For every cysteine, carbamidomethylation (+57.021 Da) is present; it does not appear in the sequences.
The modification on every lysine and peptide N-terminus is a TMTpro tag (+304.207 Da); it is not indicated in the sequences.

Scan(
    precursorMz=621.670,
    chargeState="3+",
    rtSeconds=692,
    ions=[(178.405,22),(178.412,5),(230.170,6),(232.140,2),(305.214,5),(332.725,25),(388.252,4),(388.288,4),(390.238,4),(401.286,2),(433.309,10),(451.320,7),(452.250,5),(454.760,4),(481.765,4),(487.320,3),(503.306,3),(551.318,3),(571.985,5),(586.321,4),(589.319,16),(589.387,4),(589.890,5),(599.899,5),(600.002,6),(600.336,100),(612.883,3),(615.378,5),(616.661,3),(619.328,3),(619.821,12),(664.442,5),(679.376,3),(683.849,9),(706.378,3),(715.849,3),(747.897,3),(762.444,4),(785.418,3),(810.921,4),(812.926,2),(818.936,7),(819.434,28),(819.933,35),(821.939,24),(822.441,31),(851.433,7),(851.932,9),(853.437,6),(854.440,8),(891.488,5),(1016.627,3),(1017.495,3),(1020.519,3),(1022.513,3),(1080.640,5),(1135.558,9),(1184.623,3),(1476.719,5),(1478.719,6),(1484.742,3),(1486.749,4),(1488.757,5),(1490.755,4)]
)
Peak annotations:
y1	451.320
y3	664.442
y3(2+)	332.725
y4(2+)	390.238
y5(2+)	454.760
y7	1184.623
y9(2+)	706.378
b1	452.250
b2	551.318
b3	679.376
y1-H2O	433.309
y4-NH3	762.444
y5-NH3	891.488
y6-NH3	1020.519
b2-CH4SO	487.320
b3-CH4SO	615.378
b7-CH4SO	1135.558
p-CH4SO(3+)	600.336
cleaved tag	305.214
Candidates:
* M[Oxidation]VQFEEN[Deamidated]GRK | 85%
Modified residues: oxidation on M1 and deamidation on N7
Elemental formula: C68[13C]14H133N17[15N]4O25S
Calculated mass: 1861.9853 Da
Share of listed intensity explained: 38%
Bond coverage: 7 of 9
Observed mass: 1861.988 Da
Order not fixed by the main ion series: F4-E5, G8-R9

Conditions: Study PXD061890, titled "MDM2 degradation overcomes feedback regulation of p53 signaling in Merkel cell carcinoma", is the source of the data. Sample source (organism): Homo sapiens. The proteins underwent trypsin digestion. MS instrument: Orbitrap Fusion Lumos | fragmentation: HCD.